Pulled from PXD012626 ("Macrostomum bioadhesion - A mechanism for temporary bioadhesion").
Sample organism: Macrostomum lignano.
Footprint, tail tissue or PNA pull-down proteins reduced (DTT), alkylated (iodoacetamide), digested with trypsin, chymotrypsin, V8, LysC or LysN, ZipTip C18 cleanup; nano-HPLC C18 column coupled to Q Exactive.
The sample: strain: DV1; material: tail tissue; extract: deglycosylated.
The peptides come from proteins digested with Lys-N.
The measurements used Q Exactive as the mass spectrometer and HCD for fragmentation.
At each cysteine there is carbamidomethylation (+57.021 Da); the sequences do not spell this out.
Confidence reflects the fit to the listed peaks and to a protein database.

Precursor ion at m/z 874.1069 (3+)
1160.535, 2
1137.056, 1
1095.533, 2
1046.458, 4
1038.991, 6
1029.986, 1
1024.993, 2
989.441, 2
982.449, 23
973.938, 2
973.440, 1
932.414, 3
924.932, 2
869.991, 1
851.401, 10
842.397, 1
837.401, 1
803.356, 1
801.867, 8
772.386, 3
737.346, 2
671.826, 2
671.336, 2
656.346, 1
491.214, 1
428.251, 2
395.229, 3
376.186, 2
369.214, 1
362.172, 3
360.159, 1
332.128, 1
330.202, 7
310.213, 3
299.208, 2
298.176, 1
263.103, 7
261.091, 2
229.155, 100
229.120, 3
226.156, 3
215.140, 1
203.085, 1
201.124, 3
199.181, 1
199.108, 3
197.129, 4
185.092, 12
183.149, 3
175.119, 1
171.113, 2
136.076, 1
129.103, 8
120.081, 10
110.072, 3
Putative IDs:
* KGIENETCGGPKAMEVFDLLTTPI, 99%
Mods: only the fixed ones; Chemical formula: C114H186N28O38S2; Theoretical neutral mass: 2619.2924 Da; Matched intensity: 83%; Cleavages seen: 17 of 23; Protein match: WSC domain-containing protein (BOX15_Mlig011934g3, A0A267GHR3); Position in protein: 198-221; Measured neutral mass: 2619.299 Da; Order not fixed by the main ion series: K1-I3, N5-E6, P11-A13, P23-I24
Annotated peaks:
120.081  imm F
171.113  int(GI)
197.129  int(LT-H2O)
199.108  int(TP)
201.124  int(EV-CO)
203.085  int(AM)
215.140  int(LT)
226.156  int(PK)
229.120  int(EV)
229.155  y2
261.091  int(ME)
263.103  int(FD)
299.208  b3
330.202  y3
332.128  int(AME)
360.159  int(MEV)
362.172  int(VFD)
376.186  int(EVF)
428.251  b4
491.214  int(EVFD)
656.346  int(PKAMEV)
671.336  b6
671.826  b13^2
737.346  b14^2
772.386  b7
801.867  b15^2
842.397  b16-H2O^2
851.401  b16^2
924.932  b17^2
932.414  b8
973.440  b18-H2O^2
973.938  b18-NH3^2
982.449  b18^2
989.441  b9
1029.986  b19-H2O^2
1038.991  b19^2
1046.458  b10
1095.533  b20^2
1137.056  b21-H2O^2